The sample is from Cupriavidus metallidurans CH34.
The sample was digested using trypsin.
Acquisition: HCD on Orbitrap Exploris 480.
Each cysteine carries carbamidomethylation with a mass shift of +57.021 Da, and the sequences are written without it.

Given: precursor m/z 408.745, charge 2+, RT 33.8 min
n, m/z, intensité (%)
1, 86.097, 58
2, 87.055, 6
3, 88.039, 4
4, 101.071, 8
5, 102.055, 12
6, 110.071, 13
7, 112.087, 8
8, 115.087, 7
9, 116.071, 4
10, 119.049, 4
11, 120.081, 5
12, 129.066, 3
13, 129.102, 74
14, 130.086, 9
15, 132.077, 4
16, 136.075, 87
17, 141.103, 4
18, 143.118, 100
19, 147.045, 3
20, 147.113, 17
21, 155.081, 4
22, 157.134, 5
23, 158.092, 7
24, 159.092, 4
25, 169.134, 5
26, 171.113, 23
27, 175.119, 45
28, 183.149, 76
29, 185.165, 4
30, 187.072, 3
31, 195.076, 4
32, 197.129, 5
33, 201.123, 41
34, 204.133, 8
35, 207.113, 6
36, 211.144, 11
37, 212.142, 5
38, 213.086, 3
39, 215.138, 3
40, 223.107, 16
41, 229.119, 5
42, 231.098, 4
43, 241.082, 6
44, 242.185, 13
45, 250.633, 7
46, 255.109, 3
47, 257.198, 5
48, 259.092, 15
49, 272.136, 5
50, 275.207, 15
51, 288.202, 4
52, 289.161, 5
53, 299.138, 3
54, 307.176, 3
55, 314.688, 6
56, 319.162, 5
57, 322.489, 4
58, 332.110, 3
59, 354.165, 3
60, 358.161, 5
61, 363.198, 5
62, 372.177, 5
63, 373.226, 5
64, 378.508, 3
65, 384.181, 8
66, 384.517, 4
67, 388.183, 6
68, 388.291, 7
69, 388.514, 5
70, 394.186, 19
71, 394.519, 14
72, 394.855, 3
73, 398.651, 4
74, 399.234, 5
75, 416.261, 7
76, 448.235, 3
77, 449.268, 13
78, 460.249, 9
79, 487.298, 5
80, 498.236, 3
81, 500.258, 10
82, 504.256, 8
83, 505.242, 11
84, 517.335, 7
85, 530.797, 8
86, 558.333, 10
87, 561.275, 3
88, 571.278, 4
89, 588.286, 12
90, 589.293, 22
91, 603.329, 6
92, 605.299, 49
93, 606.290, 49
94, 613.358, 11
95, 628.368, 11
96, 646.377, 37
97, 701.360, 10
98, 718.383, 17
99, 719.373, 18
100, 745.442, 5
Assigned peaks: 147.113 y1 +K, 275.207 y2 +K, 388.291 y3 +L, 517.335 y4 +E, 646.377 y5 +E, 745.442 y6 +V, 373.226 y6++, 171.113 b2 +AV, 129.102 y1-H2O, 130.086 y1-NH3, 257.198 y2-H2O, 628.368 y5-H2O, 314.688 y5-H2O++, 143.118 a2, 354.165 int EEL-H2O, 358.161 int VEE, 372.177 int EEL, 86.097 imm. L/I, 102.055 imm. E
Sequence: AVEELKK
Chance of being right: 0.90
Close rivals: none close
Modified residues: none | Matched intensity: 32% | Backbone bonds with an ion: 6 of 6 | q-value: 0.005 | Source protein: Chaperonin GroEL (groEL, Q1LQS4) | Observed mass: 815.475 Da